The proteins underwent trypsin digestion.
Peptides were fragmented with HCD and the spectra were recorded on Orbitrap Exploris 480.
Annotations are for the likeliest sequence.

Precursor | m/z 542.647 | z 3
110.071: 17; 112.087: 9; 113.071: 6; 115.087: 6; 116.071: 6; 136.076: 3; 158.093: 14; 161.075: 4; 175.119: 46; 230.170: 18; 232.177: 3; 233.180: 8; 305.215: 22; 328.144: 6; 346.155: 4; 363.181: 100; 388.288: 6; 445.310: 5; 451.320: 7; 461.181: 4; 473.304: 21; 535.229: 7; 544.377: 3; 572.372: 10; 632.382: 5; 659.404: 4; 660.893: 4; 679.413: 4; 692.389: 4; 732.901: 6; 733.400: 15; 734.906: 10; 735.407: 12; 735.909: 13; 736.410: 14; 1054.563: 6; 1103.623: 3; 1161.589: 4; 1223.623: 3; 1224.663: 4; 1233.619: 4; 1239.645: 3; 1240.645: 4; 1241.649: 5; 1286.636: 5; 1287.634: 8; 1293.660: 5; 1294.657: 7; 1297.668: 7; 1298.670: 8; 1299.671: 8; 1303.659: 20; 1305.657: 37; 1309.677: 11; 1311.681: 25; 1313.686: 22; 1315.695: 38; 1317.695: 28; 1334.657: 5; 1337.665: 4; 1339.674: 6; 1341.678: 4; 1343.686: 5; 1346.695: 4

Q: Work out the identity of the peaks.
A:
363.181 y(3)+
175.119 y(1)+
305.215 cleaved tag
473.304 b(2)+
158.093 y(1)-NH3+
572.372 b(3)+
112.087 immonium R-NH3
535.229 y(5)+
1054.563 y(7)+
632.382 b(7)++
445.310 a(2)+
346.155 y(3)-NH3+
692.389 internal SK(tmtpro)GD
660.893 b(8)++
1224.663 y(9)+
461.181 y(4)-NH3+
659.404 b(4)+
544.377 a(3)+

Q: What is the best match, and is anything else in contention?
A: (tmtpro)-PAVSK(tmtpro)GDGMR
Confidence in the match: confident, 99%

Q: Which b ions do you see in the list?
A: b2, b3, b4, b7 and b8.

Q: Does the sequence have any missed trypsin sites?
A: Uncut after K5; total 1.

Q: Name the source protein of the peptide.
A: AP-2 complex subunit alpha-1 (AP2A1, O95782), residues 2 to 11 (other genes whose proteins hold it: 1).